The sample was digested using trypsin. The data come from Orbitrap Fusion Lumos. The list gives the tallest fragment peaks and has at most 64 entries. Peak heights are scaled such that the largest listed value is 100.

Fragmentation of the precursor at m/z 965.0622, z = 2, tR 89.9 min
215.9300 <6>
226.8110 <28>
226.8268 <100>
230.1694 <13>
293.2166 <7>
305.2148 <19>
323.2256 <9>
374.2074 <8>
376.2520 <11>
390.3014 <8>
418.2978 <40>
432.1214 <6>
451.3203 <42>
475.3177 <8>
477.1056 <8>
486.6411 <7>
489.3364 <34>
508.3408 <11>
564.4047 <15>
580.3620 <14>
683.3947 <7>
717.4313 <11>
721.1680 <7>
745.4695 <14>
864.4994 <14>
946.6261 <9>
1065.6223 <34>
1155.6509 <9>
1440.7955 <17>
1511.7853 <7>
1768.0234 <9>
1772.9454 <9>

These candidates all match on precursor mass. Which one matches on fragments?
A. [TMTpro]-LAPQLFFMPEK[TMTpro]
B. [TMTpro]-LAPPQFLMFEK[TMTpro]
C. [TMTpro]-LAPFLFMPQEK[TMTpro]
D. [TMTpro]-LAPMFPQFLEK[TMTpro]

D, namely [TMTpro]-LAPMFPQFLEK[TMTpro]. Looking at matched b and y ions, we get 5 for A, 5 for B, 5 for C and 8 for D.

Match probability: 99%
Matched peaks: 305.21 -> whole tag, 390.30 -> a1, 418.30 -> b1, 451.32 -> y1, 489.34 -> b2, 580.36 -> y2, 717.43 -> b4, 864.50 -> b5, 1065.62 -> y6, 1440.80 -> y9